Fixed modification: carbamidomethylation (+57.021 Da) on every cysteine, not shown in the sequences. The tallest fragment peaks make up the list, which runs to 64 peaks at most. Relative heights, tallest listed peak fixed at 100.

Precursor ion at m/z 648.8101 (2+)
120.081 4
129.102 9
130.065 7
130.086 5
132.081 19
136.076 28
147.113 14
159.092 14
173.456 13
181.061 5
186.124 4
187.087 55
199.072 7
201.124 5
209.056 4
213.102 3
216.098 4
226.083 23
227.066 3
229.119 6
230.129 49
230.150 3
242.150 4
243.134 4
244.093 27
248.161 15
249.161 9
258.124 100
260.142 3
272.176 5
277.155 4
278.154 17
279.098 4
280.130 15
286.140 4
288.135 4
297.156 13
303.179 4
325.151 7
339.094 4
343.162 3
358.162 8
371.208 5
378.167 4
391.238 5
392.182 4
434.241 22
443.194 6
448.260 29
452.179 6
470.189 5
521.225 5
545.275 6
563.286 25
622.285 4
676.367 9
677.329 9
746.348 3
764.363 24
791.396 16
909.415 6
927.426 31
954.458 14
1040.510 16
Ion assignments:
136.076: imm Y
244.093: b2
563.286: y4
226.083: b2-18
434.241: y3
791.396: y6
248.161: y2
954.458: y7
159.092: imm W
147.113: y1
676.367: y5
129.102: y1-18
358.162: int DLE
325.151: b3-18
545.275: y4-18
130.086: y1-17
521.225: int YDLE
392.182: int YDL
216.098: a2
378.167: int VYD
343.162: b3
230.150: y2-18
227.066: b2-17
Sequences that fit:
1. ENVYDLEWTK [99%]
Chemical formula: C59H85N13O20
Calculated monoisotopic mass: 1295.6034 Da
Share of listed intensity explained: 34%
Bonds covered: 8 of 9
Protein match: Glycine--tRNA ligase alpha subunit (glyQ, Q8RH45)
Protein positions: 172-181
Stretches of unproven order: E1-N2

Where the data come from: The sample material stems from Fusobacterium nucleatum subsp. nucleatum ATCC 23726. The sample: strain: ATCC 23726; material: cells; genome: NZ_CP028109.1. Peptides were produced with trypsin as the protease. Instrument and fragmentation method: Orbitrap Fusion, HCD.